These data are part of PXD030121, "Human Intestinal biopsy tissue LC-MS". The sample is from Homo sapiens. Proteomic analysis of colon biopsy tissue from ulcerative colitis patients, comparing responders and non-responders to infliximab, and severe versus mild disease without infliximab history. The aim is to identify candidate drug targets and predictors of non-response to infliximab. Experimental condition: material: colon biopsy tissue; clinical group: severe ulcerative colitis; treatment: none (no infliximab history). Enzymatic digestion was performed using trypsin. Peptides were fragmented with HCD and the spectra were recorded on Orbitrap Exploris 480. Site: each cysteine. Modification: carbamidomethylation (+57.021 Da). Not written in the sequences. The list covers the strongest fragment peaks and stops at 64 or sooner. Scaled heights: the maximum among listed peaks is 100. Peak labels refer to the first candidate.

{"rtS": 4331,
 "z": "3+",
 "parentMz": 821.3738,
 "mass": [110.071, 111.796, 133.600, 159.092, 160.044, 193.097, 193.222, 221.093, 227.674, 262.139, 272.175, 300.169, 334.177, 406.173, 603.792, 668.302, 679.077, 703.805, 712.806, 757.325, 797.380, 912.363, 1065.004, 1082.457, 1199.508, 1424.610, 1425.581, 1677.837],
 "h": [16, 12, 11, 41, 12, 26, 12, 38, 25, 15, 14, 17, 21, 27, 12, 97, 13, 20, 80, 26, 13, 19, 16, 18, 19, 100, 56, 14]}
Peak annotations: y12+ at 1424.610; y6+ at 668.302; y12++ at 712.806; immonium W at 159.092; b2+ at 221.093; int. NYGA at 406.173; a2+ at 193.097; b3+ at 334.177; y12-H2O++ at 703.805; y10+ at 1199.508; y8+ at 912.363; int. IW at 300.169; immonium H at 110.071; y2+ at 262.139; int. IW-CO at 272.175
Sequence: GYIWNYGAIPQTWEDPGHN[+0.9840]DK
Reliability: 0.85
Also possible: n/a
Modified residues: deamidation on N19; Theoretical neutral mass: 2461.0975 Da; Explained intensity: 70%; Bond coverage: 7 of 20; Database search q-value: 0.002; Source protein: Inorganic pyrophosphatase (PPA1, Q15181); Residues: 89-109; Observed mass: 2461.100 Da; Stretches of unproven order: G1-Y2, W4-I9, P10-Q11, T12-W13, E14-D15, P16-N19, D20-K21